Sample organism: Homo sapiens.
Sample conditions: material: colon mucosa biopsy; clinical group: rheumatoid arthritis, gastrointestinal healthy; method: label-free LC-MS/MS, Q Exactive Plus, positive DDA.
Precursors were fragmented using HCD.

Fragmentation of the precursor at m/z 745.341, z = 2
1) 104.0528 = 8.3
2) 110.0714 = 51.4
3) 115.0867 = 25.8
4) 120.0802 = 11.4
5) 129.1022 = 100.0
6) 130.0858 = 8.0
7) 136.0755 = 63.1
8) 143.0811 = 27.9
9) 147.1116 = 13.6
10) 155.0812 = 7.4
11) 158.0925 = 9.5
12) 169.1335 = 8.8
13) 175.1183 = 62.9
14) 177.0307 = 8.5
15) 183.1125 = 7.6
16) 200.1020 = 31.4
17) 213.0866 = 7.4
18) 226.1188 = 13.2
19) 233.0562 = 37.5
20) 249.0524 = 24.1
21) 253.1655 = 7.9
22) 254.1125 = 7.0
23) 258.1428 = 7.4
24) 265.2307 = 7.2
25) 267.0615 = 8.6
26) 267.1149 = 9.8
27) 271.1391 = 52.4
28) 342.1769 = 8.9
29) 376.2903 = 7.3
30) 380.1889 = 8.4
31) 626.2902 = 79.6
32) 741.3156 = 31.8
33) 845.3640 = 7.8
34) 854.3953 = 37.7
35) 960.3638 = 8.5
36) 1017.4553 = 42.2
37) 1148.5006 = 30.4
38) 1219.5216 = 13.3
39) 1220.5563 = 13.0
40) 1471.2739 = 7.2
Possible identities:
* AAQAMYIDSYNSR: 99%
Modified residues: none
Formula: C63H96N18O22S
Calculated monoisotopic mass: 1488.6667 Da
Share of listed intensity explained: 58%
Taxon: Homo sapiens
Neutral mass: 1488.667 Da
Annotated peaks: 104.0528 (immonium M), 115.0867 (a(2)), 136.0755 (immonium Y), 143.0811 (b(2)), 158.0925 (y(1)-NH3), 175.1183 (y(1)), 200.1020 (internal AQ), 254.1125 (b(3)-NH3), 271.1391 (b(3)), 342.1769 (b(4)), 626.2902 (y(5)), 741.3156 (y(6)), 854.3953 (y(7)), 1017.4553 (y(8)), 1148.5006 (y(9)), 1219.5216 (y(10))